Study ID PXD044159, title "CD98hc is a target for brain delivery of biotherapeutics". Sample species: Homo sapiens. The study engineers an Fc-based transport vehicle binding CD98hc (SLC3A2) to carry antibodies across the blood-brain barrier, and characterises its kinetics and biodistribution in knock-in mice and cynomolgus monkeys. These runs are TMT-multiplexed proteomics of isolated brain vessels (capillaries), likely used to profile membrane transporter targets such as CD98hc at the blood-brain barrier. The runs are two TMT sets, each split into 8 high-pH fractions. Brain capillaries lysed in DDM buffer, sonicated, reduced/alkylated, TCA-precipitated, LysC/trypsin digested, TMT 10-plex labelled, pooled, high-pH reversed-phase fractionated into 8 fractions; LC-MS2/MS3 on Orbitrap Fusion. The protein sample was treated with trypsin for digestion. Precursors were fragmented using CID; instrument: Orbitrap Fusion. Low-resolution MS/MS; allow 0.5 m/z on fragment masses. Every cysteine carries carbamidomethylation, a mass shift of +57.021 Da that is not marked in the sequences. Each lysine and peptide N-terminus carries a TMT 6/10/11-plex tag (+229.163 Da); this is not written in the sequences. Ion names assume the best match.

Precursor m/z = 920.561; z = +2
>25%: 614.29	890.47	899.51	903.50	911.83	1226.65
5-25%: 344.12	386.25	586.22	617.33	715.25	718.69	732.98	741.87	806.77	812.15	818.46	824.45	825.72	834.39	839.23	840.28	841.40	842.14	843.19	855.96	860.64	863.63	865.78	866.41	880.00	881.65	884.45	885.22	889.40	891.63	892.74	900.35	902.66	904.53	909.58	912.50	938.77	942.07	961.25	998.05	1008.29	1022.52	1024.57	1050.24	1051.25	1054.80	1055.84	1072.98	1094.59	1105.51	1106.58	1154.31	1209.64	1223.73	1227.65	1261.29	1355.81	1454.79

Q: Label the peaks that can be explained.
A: 911.83 -> precursor-H2O^2 | 1226.65 -> y(8) | 614.29 -> b(3) | 617.33 -> y(3) | 732.98 -> b(10)^2 | 1454.79 -> y(10) | 1094.59 -> b(7) | 1223.73 -> b(8) | 586.22 -> a(3) | 1227.65 -> y(8) M+1 | 1209.64 -> y(8)-NH3 | 386.25 -> b(1) | 1355.81 -> y(9) | 824.45 -> b(5)

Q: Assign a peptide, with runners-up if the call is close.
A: RVEPLRNELQK (very strong)

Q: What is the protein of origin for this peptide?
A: Cytoplasmic dynein 1 heavy chain 1 (DYNC1H1, Q14204), residues 3408 to 3418.

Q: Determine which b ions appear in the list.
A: b1, b3, b5, b7, b8 and b10.

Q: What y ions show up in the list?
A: y3, y8, y9 and y10.

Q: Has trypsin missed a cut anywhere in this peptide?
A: Number missed: 2, directly after R1 and R6.